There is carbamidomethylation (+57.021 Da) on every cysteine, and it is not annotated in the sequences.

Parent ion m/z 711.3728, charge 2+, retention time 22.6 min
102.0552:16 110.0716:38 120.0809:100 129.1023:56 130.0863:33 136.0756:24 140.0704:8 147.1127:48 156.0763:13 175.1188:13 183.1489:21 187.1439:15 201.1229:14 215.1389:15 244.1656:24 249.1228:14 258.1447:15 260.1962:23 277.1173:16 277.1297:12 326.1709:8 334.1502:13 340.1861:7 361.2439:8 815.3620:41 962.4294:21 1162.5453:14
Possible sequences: {"RTNAENEFVTIK": "probable"}
Chemical formula: C61H100N18O21
Theoretical neutral mass: 1420.7310 Da
Bonds covered: 5 of 11
What each peak is:
102.0552	immonium E
120.0809	immonium F
129.1023	y1-18
130.0863	y1-17
147.1127	y1
187.1439	int(TI-28)
201.1229	int(VT)
215.1389	int(TI)
249.1228	int(EF-28)
260.1962	y2
277.1173	int(EF)
361.2439	y3
815.3620	b7
962.4294	b8
1162.5453	b10

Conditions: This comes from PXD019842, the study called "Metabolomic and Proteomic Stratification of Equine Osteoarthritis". Species sampled: Equus caballus. Sample details: material: synovial fluid; extract: ProteoMiner depleted. The digestion used trypsin. The peptides were measured on Q Exactive.